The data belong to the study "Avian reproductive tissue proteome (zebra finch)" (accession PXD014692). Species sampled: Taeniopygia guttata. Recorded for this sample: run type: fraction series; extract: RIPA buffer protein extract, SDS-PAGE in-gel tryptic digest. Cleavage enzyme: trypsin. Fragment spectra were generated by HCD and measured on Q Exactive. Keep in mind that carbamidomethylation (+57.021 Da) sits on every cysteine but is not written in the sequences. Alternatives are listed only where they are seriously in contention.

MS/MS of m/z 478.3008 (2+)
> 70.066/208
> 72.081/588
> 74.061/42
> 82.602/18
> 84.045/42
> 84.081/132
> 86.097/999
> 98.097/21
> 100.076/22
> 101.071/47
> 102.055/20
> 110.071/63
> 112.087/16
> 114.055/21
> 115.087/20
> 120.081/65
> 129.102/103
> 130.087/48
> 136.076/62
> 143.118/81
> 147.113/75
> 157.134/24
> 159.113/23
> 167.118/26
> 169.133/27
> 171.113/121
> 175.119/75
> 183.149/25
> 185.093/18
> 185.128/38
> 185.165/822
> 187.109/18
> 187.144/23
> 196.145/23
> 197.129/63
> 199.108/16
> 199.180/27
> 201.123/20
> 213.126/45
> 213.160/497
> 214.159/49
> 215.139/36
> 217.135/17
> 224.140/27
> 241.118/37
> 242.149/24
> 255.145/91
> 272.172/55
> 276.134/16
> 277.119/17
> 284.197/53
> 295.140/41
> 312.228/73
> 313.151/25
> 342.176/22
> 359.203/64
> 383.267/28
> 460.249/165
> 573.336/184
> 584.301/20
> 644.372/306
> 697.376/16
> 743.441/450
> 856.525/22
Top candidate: VIVALTSPR
Est. probability: 99%
Modified residues: none; Chemical formula: C43H78N12O12; Calculated mass: 954.5862 Da; Mass error: +0.9 ppm; Explained intensity: 80%; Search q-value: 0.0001; Observed mass: 954.587 Da; Order taken from the database: none
Assignments:
- 86.10: immonium L/I
- 185.17: a(2)
- 72.08: immonium V
- 213.16: b(2)
- 743.44: y(7)
- 644.37: y(6)
- 70.07: immonium P
- 573.34: y(5)
- 460.25: y(4)
- 171.11: int VA
- 255.15: y(2)-17
- 143.12: int VA-28
- 175.12: y(1)
- 312.23: b(3)
- 359.20: y(3)
- 197.13: int LT-18
- 272.17: y(2)
- 284.20: int IVA
- 74.06: immonium T
- 185.13: int AL
- 215.14: int LT
- 383.27: b(4)
- 157.13: int AL-28
- 187.14: int LT-28
- 856.53: y(8)
- 342.18: y(3)-17
- 185.09: int SP
- 112.09: immonium R-17